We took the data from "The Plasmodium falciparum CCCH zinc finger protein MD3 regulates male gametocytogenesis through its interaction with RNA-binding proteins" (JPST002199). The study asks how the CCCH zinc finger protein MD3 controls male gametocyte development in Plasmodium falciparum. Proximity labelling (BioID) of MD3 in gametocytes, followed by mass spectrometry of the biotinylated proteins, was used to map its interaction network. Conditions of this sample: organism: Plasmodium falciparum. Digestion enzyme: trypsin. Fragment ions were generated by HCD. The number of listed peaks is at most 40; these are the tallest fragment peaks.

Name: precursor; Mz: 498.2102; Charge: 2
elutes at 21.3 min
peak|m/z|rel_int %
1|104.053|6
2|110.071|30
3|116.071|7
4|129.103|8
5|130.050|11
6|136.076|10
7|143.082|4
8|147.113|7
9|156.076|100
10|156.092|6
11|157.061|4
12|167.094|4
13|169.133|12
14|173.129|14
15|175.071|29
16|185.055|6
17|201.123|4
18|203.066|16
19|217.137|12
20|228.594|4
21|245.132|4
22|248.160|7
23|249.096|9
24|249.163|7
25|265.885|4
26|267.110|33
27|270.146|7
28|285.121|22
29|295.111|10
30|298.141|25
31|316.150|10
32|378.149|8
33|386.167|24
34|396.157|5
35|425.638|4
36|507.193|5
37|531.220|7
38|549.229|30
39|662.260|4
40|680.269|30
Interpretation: DSIMYTEH
P(correct): 99%
Could also be: n/a
Formula: C42H62N10O16S; Calculated mass: 994.4066 Da; Intensity explained: 80%; Bond coverage: 6 of 7; Neutral mass: 994.406 Da; Specificity: one end was not made by the enzyme
Ion assignments: [(104.053, "imm(M)"), (110.071, "imm(H)"), (136.076, "imm(Y)"), (156.076, "y1"), (173.129, "int. SI-CO"), (175.071, "a2"), (185.055, "b2-H2O"), (201.123, "int. SI"), (203.066, "b2"), (217.137, "int. IM-CO"), (245.132, "int. IM"), (267.110, "y2-H2O"), (285.121, "y2"), (295.111, "int. MY"), (298.141, "b3-H2O"), (316.150, "b3"), (378.149, "int. MYT-H2O"), (386.167, "y3"), (396.157, "int. MYT"), (531.220, "y4-H2O"), (549.229, "y4"), (662.260, "y5-H2O"), (680.269, "y5")]